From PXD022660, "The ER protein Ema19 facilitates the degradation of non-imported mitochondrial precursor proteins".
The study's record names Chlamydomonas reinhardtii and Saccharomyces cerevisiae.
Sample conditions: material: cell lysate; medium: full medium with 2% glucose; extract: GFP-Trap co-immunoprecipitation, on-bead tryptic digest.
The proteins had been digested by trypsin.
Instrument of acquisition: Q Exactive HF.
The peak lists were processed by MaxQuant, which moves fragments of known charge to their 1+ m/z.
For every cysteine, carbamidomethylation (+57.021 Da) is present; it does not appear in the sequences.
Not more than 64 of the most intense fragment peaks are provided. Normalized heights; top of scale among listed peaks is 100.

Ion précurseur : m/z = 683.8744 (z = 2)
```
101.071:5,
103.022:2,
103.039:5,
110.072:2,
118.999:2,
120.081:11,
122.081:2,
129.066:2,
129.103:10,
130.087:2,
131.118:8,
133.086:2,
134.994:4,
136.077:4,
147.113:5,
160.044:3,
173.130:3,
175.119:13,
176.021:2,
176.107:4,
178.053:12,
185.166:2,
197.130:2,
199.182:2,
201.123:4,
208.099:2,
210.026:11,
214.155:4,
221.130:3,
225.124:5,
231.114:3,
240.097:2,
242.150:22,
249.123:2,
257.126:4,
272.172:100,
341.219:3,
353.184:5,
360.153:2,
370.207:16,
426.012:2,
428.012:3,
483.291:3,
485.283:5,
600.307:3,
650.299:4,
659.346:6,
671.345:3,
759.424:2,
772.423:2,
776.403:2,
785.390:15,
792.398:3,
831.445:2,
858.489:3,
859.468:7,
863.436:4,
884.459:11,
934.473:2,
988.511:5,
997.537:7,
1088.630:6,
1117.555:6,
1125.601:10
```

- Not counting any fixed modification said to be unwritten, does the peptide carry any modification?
  No, none to report.

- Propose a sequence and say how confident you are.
  IQQLVNAVNDPR - near certain

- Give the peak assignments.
  - y2, 272.172
- b2, 242.150
- b3, 370.207
- y7, 785.390
- y1, 175.119
- y8, 884.459
- y10, 1125.601
- y9, 997.537
- b2-NH3, 225.124
- imm(Q), 101.071
- b3-NH3, 353.184
- a2, 214.155
- QQ internal, 257.126
- y6, 671.345
- QLV internal, 341.219
- b4, 483.291
- y5, 600.307

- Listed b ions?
  b2, b3 and b4.